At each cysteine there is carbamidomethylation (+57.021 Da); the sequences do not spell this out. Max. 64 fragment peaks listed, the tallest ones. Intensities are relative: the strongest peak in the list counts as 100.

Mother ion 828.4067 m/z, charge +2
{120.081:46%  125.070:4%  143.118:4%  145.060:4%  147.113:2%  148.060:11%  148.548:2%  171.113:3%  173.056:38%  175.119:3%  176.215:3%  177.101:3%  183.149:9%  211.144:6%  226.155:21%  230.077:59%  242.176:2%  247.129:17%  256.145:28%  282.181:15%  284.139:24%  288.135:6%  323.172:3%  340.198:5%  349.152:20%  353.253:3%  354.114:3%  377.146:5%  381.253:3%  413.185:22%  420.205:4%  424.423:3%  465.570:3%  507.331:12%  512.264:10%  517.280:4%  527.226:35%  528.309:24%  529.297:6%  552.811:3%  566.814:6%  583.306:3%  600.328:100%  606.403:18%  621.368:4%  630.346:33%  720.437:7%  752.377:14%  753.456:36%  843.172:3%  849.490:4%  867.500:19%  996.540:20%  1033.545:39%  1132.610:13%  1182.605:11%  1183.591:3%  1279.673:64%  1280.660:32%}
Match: [Carbamyl]-EGFPWENPKPLAVE
Estimated confidence: fairly high
Modifications: carbamylation on the N-terminus; Molecular formula: C77H110N18O23; Calculated monoisotopic mass: 1654.7991 Da; Error: -0.2 ppm; Taxon: Trichoplusia ni; Observed mass: 1654.799 Da; Residues the ladder does not order: P8-K9, P10-A12
Matched peaks: y11 1279.673, b2 230.077, immonium F 120.081, b1 173.056, y7 753.456, int. PWEN 527.226, int. PW-CO 256.145, y5 528.309, int. PW 284.139, int. PWE 413.185, int. PK 226.155, y9 996.540, a3 349.152, y8 867.500, int. PKPLAV 606.403, y2 247.129, int. PLA 282.181, int. PWENPK 752.377, int. PKPLA 507.331, y10 1182.605, y1 148.060, int. PL-CO 183.149, int. PL 211.144, b3 377.146, int. NPK 340.198, a1 145.060, int. AV-CO 143.118, y8-H2O 849.490, y10-NH3++ 583.306, int. PLAV 381.253, int. AV 171.113

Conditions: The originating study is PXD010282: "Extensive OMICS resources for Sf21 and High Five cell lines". Species listed for the study: Spodoptera frugiperda and Trichoplusia ni. Sample conditions: strain: High Five; material: cells; extract: tryptic peptides, high pH reversed-phase prefractionated; method: MaxQuant Andromeda peak list, HCD FTMS. The protease here was trypsin. Charge deconvolution was applied to those fragments whose charge was readable.